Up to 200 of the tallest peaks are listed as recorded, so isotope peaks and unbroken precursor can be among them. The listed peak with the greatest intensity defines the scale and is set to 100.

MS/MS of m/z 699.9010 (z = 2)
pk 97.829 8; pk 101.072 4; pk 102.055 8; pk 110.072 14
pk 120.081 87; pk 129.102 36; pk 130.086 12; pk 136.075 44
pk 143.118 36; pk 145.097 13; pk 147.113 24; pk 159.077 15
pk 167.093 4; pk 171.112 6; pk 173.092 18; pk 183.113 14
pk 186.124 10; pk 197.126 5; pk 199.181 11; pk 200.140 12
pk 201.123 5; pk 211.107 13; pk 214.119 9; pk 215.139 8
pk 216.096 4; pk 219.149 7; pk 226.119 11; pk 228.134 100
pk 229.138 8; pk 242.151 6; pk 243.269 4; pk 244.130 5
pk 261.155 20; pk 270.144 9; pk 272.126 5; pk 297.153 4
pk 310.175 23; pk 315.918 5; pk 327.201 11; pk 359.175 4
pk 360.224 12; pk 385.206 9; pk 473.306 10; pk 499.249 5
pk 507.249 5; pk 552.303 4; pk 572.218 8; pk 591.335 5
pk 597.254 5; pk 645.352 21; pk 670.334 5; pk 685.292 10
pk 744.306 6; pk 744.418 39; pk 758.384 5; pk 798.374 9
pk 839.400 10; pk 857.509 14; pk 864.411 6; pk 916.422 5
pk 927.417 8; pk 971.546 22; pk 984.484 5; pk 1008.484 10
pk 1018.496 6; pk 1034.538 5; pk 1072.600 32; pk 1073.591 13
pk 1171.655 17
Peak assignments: 147.11 y1+; 261.16 y2+; 360.22 y3+; 473.31 y4+; 645.35 y5+; 744.42 y6+; 857.51 y7+; 971.55 y8+; 1072.60 y9+; 1171.66 y10+; 228.13 b2+; 327.20 b3+; 129.10 y1-H2O+; 130.09 y1-NH3+; 244.13 y2-NH3+; 211.11 b2-NH3+; 310.18 b3-NH3+; 200.14 a2+; 183.11 internal VT-H2O; 186.12 internal NV-CO; 201.12 internal VT; 214.12 internal NV; 216.10 internal TN; 272.13 internal VD[Carbamidomethyl]; 385.21 internal LVD[Carbamidomethyl]; 499.25 internal NLVD[Carbamidomethyl]; 229.14 b2+ isotope
Call: LNVTNLVD[Carbamidomethyl]LVNK
Assignment confidence: very likely, 90%
Could also be: none
Precursor mass error: -0.3 ppm; Share of listed intensity explained: 52%; Cleavages seen: 10 of 11; Measured neutral mass: 1397.787 Da

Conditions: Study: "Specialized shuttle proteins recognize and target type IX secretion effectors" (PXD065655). The sample derives from Flavobacterium johnsoniae. Protease used: trypsin. MS/MS acquired on Q Exactive Plus. Processing: isotope clusters collapsed and converted to charge 1; other peaks left as measured.